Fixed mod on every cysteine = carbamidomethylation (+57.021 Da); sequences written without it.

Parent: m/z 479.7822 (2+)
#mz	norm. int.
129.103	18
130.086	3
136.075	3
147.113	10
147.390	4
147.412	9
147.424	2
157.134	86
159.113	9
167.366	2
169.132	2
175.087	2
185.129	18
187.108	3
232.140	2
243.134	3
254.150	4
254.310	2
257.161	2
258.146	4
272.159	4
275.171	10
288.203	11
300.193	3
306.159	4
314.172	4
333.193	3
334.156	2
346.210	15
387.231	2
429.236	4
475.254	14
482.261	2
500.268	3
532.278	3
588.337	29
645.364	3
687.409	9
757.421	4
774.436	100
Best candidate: AISVLEAQK
Conf.: confident, 99%
Modified residues: none; Chemical formula: C42H75N11O14; Theoretical neutral mass: 957.5495 Da; Mass error: +0.4 ppm; Share of listed intensity explained: 85%; Bonds covered: 7 of 8; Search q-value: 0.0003; Protein match: Protein lava lamp-like (LOC113508037, A0A7E5X0V2); Position in protein: 659-667; Organism: Trichoplusia ni; Neutral mass: 957.550 Da; Order taken from the database: A1-I2
Fragment matches:
mz,ion
147.113,y1
275.171,y2
346.210,y3
475.254,y4
588.337,y5
687.409,y6
774.436,y7
185.129,b2
272.159,b3
129.103,y1-H2O
130.086,y1-NH3
257.161,y2-H2O
258.146,y2-NH3
757.421,y7-NH3
254.150,b3-H2O
157.134,a2
159.113,int SV-CO
187.108,int SV
243.134,int LE
300.193,int ISV
314.172,int LEA
429.236,int SVLE

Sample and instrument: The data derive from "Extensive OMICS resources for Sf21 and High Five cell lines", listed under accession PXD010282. Species listed for the study: Spodoptera frugiperda and Trichoplusia ni. The sample: strain: High Five; material: cells; extract: tryptic peptides, high pH reversed-phase prefractionated; method: MaxQuant Andromeda peak list, HCD FTMS. Proteolysis: trypsin. Peaks come from MaxQuant's processed lists, in which most multiply charged fragments are given as 1+.